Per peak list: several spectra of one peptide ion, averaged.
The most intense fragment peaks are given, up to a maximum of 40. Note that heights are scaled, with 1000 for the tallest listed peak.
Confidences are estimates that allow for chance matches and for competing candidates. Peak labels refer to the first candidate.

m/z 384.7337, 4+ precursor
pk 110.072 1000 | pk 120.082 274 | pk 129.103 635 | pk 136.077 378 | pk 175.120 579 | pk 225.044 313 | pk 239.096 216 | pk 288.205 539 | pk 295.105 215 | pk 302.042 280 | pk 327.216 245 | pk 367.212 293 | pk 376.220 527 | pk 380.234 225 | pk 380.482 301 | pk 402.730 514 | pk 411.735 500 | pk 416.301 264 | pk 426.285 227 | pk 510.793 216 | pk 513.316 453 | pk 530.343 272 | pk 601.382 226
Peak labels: 110.072 = imm. H; 175.120 = y1+; 288.205 = y2+; 327.216 = b3+; 367.212 = b7-H2O++; 376.220 = b7++; 380.234 = parent-H2O++++; 380.482 = parent-NH3++++; 402.730 = b8-H2O++; 411.735 = b8++; 416.301 = y3+; 426.285 = b4+; 513.316 = b5+; 530.343 = y4+; 601.382 = y5+
Likeliest peptide: RLGVSHTAIANKLR
Certainty: 99%
PTMs: none
Monoisotopic mass: 1534.9056 Da
Protein: HTH-type transcriptional regulatory protein TyrR (tyrR, P07604)
Position in protein: 489-502
Taxon: Escherichia coli
Order taken from the database: R1-G3, H6-T7

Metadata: The material is from Escherichia coli. The experiment used HCD for fragmentation.